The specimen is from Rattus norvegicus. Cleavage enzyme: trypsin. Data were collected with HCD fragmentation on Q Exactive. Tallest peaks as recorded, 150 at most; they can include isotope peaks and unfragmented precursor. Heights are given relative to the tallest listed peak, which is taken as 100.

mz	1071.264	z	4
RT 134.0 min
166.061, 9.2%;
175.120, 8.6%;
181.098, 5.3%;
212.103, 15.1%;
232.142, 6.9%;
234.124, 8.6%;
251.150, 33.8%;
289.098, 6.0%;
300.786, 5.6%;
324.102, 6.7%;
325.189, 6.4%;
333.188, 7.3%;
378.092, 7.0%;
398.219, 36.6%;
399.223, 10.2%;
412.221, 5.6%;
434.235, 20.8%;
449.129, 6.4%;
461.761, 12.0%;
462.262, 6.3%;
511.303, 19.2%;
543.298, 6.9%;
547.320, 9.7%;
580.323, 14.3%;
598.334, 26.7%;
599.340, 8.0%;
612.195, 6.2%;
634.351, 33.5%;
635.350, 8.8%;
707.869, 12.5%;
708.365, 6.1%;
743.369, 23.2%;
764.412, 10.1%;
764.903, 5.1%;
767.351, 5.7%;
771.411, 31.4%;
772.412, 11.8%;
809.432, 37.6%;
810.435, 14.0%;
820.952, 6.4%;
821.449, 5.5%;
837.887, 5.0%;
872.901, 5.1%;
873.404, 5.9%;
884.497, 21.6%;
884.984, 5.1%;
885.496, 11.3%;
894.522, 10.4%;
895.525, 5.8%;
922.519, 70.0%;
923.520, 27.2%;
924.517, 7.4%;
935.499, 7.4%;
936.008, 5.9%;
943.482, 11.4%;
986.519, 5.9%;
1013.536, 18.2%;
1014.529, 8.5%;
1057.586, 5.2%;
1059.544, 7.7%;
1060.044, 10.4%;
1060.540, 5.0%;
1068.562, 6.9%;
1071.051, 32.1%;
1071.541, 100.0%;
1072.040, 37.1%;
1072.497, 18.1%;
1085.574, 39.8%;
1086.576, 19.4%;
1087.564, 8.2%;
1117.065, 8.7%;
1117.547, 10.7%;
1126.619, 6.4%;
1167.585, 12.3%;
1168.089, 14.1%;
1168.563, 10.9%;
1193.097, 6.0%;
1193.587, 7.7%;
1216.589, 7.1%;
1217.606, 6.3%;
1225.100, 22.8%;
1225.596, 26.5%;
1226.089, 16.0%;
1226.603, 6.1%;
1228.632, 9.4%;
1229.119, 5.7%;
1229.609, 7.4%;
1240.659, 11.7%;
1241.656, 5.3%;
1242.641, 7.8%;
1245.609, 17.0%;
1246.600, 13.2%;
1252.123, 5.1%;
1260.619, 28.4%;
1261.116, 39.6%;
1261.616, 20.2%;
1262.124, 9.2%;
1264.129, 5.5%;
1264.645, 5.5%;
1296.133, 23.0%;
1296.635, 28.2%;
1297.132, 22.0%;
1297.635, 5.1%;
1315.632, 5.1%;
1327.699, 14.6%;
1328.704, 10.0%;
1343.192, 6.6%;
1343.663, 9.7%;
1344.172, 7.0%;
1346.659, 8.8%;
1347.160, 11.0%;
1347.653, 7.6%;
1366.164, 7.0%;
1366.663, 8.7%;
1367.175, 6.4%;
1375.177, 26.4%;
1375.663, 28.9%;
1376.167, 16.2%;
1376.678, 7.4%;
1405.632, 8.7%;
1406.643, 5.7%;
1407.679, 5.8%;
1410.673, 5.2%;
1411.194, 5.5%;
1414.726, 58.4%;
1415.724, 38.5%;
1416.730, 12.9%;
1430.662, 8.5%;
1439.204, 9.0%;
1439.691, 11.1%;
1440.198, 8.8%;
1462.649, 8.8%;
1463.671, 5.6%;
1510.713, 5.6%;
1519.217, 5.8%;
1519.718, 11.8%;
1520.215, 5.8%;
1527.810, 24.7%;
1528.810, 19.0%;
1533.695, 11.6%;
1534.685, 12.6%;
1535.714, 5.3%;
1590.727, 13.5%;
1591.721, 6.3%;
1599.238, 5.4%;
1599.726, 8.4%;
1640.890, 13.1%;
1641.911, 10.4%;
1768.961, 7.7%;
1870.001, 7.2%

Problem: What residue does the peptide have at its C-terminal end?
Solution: R = arginine.

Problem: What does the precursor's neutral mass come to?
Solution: 4281.027 Da, from (m/z − 1.00728) × 4.

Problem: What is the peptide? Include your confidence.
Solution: IHFISPNIYC[Carbamidomethyl]C[Carbamidomethyl]GAGTAADTDM[Oxidation]TTQLISSNLELHSLTTGR
Estimated confidence: 99%

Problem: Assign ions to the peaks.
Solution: 175.120 y1, 212.103 PN internal, 232.142 y2, 251.150 b2, 289.098 C[Carbamidomethyl]GA internal, 324.102 YC[Carbamidomethyl] internal, 325.189 PNI internal, 333.188 y3, 378.092 C[Carbamidomethyl]C[Carbamidomethyl]G internal, 398.219 b3, 399.223 b3 isotope, 412.221 ISPN internal, 434.235 y4, 449.129 C[Carbamidomethyl]C[Carbamidomethyl]GA internal, 461.761 b8++, 462.262 b8++ isotope, 511.303 b4, 543.298 b9++, 547.320 y5, 580.323 b5-H2O, 598.334 b5, 599.340 b5 isotope, 634.351 y6, 635.350 y6 isotope, 707.869 y13++, 708.365 y13++ isotope, 764.412 y14++, 767.351 b13++, 771.411 y7, 772.412 y7 isotope, 809.432 b7, 810.435 b7 isotope, 820.952 y15++, 821.449 y15++ isotope, 872.901 b16-H2O++, 873.404 b16-H2O++ isotope, 884.497 y8, 884.984 y16++, 885.496 y8 isotope, 894.522 a8, 895.525 a8 isotope, 922.519 b8, 923.520 b8 isotope, 924.517 b8 2nd isotope, 935.499 y17++, 936.008 y17++ isotope, 1013.536 y9, 1057.586 a9, 1059.544 y19++, 1060.044 y19++ isotope, 1060.540 y19++ 2nd isotope, 1068.562 b9-NH3, 1085.574 b9, 1086.576 b9 isotope, 1117.065 y20++, 1126.619 y10, 1167.585 y21++, 1168.089 y21++ isotope, 1193.097 y22-CH4SO++, 1216.589 y22-NH3++, 1217.606 a10, 1225.100 y22++, 1225.596 y22++ isotope, 1226.089 y22++ 2nd isotope, 1240.659 y11, 1241.656 y11 isotope, 1245.609 b10, 1260.619 y23++, 1261.116 y23++ isotope, 1261.616 y23++ 2nd isotope, 1262.124 y23++ 3rd isotope, 1264.129 y24-CH4SO++, 1296.133 y24++, 1296.635 y24++ isotope, 1297.132 y24++ 2nd isotope, 1297.635 y24++ 3rd isotope, 1327.699 y12, 1328.704 y12 isotope, 1346.659 y25++, 1347.160 y25++ isotope, 1347.653 y25++ 2nd isotope, 1366.164 y26-H2O++, 1366.663 y26-H2O++ isotope, 1367.175 y26-H2O++ 2nd isotope, 1375.177 y26++, 1405.632 b11, 1406.643 b11 isotope, 1410.673 y27++, 1414.726 y13, 1415.724 y13 isotope, 1416.730 y13 2nd isotope, 1439.204 y28++, 1462.649 b12, 1510.713 y29-NH3++, 1519.217 y29++, 1519.718 y29++ isotope, 1520.215 y29++ 2nd isotope, 1527.810 y14, 1528.810 y14 isotope, 1533.695 b13, 1534.685 b13 isotope, 1590.727 b14, 1591.721 b14 isotope, 1599.238 y30++, 1640.890 y15, 1768.961 y16, 1870.001 y17

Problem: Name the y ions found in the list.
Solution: y1, y2, y3, y4, y5, y6, y7, y8, y9, y10, y11, y12, y13, y14, y15, y16, y17, y19, y20, y21, y22, y23, y24, y25, y26, y27, y28, y29 and y30.

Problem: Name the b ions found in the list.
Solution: b2, b3, b4, b5, b7, b8, b9, b10, b11, b12, b13 and b14.

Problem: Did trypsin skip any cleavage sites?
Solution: None were missed.

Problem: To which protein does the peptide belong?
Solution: Proteasome subunit beta type-7 (Psmb7, Q9JHW0), residues 77 to 115.